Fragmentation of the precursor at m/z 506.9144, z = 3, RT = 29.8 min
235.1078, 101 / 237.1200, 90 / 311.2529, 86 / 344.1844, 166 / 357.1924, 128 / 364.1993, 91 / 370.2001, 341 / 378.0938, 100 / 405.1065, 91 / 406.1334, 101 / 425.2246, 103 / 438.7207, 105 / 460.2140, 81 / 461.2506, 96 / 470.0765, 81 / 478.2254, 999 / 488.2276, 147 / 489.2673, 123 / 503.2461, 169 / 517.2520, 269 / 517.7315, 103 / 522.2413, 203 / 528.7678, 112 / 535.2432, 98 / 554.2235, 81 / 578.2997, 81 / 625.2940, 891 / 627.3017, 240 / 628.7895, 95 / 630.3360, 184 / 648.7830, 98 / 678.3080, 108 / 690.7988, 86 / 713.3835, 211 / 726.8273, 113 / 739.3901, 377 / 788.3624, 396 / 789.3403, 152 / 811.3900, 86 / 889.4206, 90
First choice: HHLELTYFDTSR (90%)
PTMs: none | Chemical formula: C68H99N19O21 | Theoretical neutral mass: 1517.7263 Da | Precursor mass error: -3.2 ppm | Explained intensity: 49% | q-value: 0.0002 | Precursor neutral mass: 1517.721 Da
Peaks accounted for: 344.1844: internal-ELT | 357.1924: b(6)-H2O^2+ | 370.2001: b(3)-H2O | 438.7207: b(7)-H2O^2+ | 460.2140: y(4)-H2O | 478.2254: y(4) | 517.2520: b(4) | 625.2940: y(5) | 630.3360: b(5) | 788.3624: y(6)

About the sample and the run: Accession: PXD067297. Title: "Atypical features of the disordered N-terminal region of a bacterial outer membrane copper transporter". The biological source of the sample is Caulobacter vibrioides NA1000. The sample: strain: NA1000; medium: PYE. Enzyme used for proteolysis: trypsin. The instrument used was timsTOF Pro.